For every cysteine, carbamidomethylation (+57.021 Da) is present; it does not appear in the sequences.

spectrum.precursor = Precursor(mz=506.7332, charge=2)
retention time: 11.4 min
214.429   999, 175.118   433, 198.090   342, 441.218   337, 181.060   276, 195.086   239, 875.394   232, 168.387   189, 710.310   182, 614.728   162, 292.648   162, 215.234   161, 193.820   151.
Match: HGVYDHER, confident, 99%
Modified residues: none; Calculated monoisotopic mass: 1011.4522 Da; Share of listed intensity explained: 32%; Backbone bonds with an ion: 4 of 7; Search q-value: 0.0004; Taxon: Mycobacterium tuberculosis; Measured neutral mass: 1011.452 Da; Stretches of unproven order: V3-D5, H6-E7
Ion assignments: 175.118 y1, 195.086 b2, 441.218 y3, 875.394 y7

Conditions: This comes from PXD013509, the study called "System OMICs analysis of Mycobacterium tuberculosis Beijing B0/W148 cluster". Taxon: Mycobacterium tuberculosis. Cells grown statically in Middlebrook 7H9 with OADC, bead-beating lysis, SDS/DTT, 1D SDS-PAGE, in-gel trypsin digestion (fractionated or total load), C18 cleanup; nano-LC C18 with Q Exactive HF, data-dependent top-25 HCD. Sample conditions: material: cells; medium: Middlebrook 7H9 with OADC; extract: whole-cell lysate, in-gel trypsin digest. The proteins were cleaved with trypsin.